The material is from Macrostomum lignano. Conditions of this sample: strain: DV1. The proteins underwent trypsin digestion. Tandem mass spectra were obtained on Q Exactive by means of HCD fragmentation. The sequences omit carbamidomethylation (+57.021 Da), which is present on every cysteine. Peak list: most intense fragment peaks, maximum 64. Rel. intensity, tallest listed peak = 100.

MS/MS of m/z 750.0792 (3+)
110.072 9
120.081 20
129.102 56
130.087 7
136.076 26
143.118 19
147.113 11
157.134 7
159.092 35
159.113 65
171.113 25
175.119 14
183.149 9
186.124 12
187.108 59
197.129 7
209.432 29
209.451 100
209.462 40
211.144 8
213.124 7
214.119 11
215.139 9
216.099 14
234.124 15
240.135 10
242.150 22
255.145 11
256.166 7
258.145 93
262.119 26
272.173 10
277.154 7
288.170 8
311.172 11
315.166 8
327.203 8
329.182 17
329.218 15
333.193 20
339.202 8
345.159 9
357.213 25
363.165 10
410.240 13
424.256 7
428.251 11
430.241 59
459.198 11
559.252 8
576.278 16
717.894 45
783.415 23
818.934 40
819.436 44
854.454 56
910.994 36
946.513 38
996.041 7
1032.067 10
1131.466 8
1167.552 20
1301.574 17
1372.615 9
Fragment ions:
- int(VA-CO), 143.12
- a2, 159.11
- int(VA), 171.11
- y1, 175.12
- int(PL-CO), 183.15
- b2, 187.11
- int(PL), 211.14
- b3-H2O, 240.14
- int(AVA), 242.15
- y2-NH3, 255.15
- int(ALA), 256.17
- b3, 258.15
- y2, 272.17
- int(ALAA), 327.20
- a4, 329.22
- b4-H2O, 339.20
- b4, 357.21
- b5-H2O, 410.24
- b5, 428.25
- y4, 430.24
- y14^2, 717.89
- y15^2, 783.42
- y16^2, 818.93
- y16^2 isotope, 819.44
- y17^2, 854.45
- y18^2, 910.99
- y19^2, 946.51
- y20^2, 996.04
Top hit: SVAVALAAMPLKPRPSGGDSAPR - very high, 99%
Modified residues: none | Elemental formula: C97H166N30O29S | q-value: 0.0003